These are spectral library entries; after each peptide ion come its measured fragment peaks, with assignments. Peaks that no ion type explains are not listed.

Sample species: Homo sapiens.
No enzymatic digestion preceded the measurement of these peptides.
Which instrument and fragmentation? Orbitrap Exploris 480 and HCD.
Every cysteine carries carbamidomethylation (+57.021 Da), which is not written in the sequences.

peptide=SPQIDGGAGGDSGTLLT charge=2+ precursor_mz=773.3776
m=157.0984 i=18 <a2>
m=185.0939 i=14 <b2>
m=215.1408 i=34 <y2-H2O>
m=233.1491 i=46 <y2>
m=313.1540 i=20 <b3>
m=328.2271 i=9 <y3-H2O>
m=339.2065 i=11 <int PQI>
m=398.2435 i=11 <a4>
m=426.2403 i=30 <b4>
m=541.2591 i=23 <b5>
m=655.3126 i=12 <b7>
m=708.3418 i=10 <b8-H2O>
m=726.3528 i=34 <b8>
m=783.3783 i=14 <b9>
m=955.4108 i=48 <b11>
m=1042.4546 i=18 <b12>
m=1081.4745 i=10 <b13-H2O>
m=1099.4926 i=25 <b13>
m=1182.5001 i=100 <b14-H2O>
m=1200.5071 i=37 <b14>
m=1295.5948 i=13 <b15-H2O>
Reliability: high, 99%

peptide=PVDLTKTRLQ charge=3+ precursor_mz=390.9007
m=130.0500 i=26 <y1-NH3>
m=147.0775 i=16 <y1>
m=169.1338 i=58 <a2>
m=197.1289 i=16 <b2>
m=201.1237 i=29 <int DL-CO>
m=215.1038 i=11 <int VD>
m=229.1204 i=8 <int DL>
m=260.1580 i=9 <y2>
m=312.1565 i=51 <b3>
m=323.2083 i=9 <y5 2+>
m=373.7310 i=16 <y6 2+>
m=397.2452 i=10 <a4>
m=416.2598 i=13 <y3>
m=425.2418 i=11 <b4>
m=430.2739 i=15 <y7 2+>
m=487.7864 i=37 <y8 2+>
m=499.3040 i=9 <y4-H2O>
m=517.3099 i=100 <y4>
m=528.3154 i=8 <y9-H2O 2+>
m=537.3199 i=30 <y9 2+>
m=628.3818 i=8 <y5-NH3>
m=645.4052 i=53 <y5>
m=746.4527 i=39 <y6>
m=859.5399 i=7 <y7>
m=974.5709 i=10 <y8>
Reliability: high, 99%

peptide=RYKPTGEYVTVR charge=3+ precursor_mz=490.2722
m=112.0866 i=10 <R-NH3 immonium>
m=136.0758 i=53 <Y immonium>
m=157.1094 i=10 <y1-H2O>
m=158.0933 i=8 <y1-NH3>
m=159.0767 i=9 <int TG>
m=171.1130 i=15 <int PT-CO>
m=175.1192 i=47 <y1>
m=181.0971 i=9 <int PT-H2O>
m=199.1071 i=13 <int PT>
m=201.1237 i=11 <int VT>
m=273.1617 i=15 <b4 2+>
m=274.1891 i=10 <y2>
m=292.1746 i=9 <a2>
m=314.6824 i=21 <b5-H2O 2+>
m=320.1714 i=19 <b2>
m=323.6880 i=8 <b5 2+>
m=358.2052 i=9 <y3-NH3>
m=375.2355 i=89 <y3>
m=407.7093 i=11 <b7-H2O 2+>
m=416.7186 i=25 <b7 2+>
m=431.2399 i=10 <b3-NH3>
m=448.2671 i=66 <b3>
m=474.3055 i=89 <y4>
m=498.2516 i=20 <b8 2+>
m=628.3596 i=12 <b5-H2O>
m=637.3671 i=100 <y5>
m=703.3909 i=8 <b6>
m=766.4101 i=29 <y6>
m=805.4263 i=11 <y7-H2O>
m=823.4312 i=81 <y7>
m=832.4288 i=18 <b7>
m=924.4813 i=32 <y8>
m=1021.5358 i=13 <y9>
Reliability: high, 99%